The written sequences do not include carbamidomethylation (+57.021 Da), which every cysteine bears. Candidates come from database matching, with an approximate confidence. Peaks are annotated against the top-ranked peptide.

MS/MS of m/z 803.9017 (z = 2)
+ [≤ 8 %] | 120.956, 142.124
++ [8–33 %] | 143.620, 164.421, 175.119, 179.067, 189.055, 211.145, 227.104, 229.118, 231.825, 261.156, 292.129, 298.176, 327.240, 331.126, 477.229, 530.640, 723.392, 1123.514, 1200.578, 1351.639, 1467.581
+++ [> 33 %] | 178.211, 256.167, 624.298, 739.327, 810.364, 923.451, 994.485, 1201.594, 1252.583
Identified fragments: 229.118 (internal-VE), 256.167 (b3), 261.156 (y2), 331.126 (internal-DTN), 477.229 (y4), 624.298 (y5), 739.327 (y6), 810.364 (y7), 923.451 (y8), 994.485 (y9), 1123.514 (y10), 1252.583 (y11), 1351.639 (y12)
Call: AALVEEAIAN[Deamidated]FDTNK
Confidence: near certain
Theoretical neutral mass: 1605.7886 Da; Precursor error: +0.1 ppm; Share of listed intensity explained: 66%; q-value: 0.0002; Protein match: Maternal protein tudor-like isoform X1 (LOC113498000, A0A7E5VZE7); Protein's organism: Trichoplusia ni; Observed mass: 1605.789 Da; Order not shown by the fragments: A1-L3, D12-T13, N14-K15

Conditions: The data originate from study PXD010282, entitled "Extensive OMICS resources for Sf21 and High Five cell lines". The study's record names Spodoptera frugiperda and Trichoplusia ni. Experimental condition: strain: High Five; material: cells; extract: tryptic peptides, high pH reversed-phase prefractionated; method: MaxQuant Andromeda peak list, HCD FTMS. Digest: trypsin. Fragments with a clear isotope pattern were recalculated as singly charged ions.